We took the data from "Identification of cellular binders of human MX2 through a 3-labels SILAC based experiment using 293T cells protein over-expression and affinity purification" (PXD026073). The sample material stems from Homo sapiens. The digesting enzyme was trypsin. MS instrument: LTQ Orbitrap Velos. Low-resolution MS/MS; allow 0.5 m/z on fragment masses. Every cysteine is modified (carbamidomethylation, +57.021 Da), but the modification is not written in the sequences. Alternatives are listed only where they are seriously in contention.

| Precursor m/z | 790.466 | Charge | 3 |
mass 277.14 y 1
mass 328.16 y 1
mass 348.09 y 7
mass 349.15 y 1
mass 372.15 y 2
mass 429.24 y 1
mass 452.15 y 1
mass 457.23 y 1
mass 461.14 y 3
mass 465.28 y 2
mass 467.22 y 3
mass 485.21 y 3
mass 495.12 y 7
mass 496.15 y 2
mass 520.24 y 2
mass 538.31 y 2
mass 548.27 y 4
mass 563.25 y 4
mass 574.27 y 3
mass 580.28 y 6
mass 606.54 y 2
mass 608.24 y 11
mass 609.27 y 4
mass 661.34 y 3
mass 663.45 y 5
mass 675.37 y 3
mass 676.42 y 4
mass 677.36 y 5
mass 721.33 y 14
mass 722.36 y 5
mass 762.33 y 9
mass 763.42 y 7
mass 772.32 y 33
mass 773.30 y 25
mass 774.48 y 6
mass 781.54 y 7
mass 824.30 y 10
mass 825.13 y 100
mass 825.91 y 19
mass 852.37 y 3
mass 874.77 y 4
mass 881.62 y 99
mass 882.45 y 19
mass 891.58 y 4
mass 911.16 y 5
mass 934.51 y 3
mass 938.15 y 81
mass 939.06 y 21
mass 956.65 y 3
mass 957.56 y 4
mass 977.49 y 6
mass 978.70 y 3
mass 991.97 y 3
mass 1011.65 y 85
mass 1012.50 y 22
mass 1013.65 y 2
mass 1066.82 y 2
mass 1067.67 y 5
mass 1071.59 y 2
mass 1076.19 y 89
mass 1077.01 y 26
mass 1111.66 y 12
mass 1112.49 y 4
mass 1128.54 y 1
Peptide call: FAEFLLPLLIEK[Label:2H(4)]VDSEVLSAK[Label:2H(4)]
How sure: fairly high, 90%
Mods: a SILAC label on K12 and a SILAC label on K21
Chemical formula: C112H173[2H]8N23O32
Calculated mass: 2368.3745 Da
Explained intensity: 63%
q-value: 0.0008
From protein: MMS19 nucleotide excision repair protein homolog (MMS19, Q96T76)
Organism: Homo sapiens
Observed mass: 2368.376 Da
Stretches of unproven order: P7-L9, I10-V13, D14-K21
Explained peaks:
* 348.09 = b_3
* 495.12 = b_4
* 496.15 = b_4+i
* 608.24 = b_5
* 609.27 = b_5+i
* 663.45 = y_12^2
* 721.33 = b_6
* 722.36 = b_6+i
* 825.13 = y_15^2
* 852.37 = y_8
* 881.62 = y_16^2
* 934.51 = y_9-NH3
* 938.15 = y_17^2
* 1011.65 = y_18^2
* 1076.19 = y_19^2
* 1111.66 = y_20^2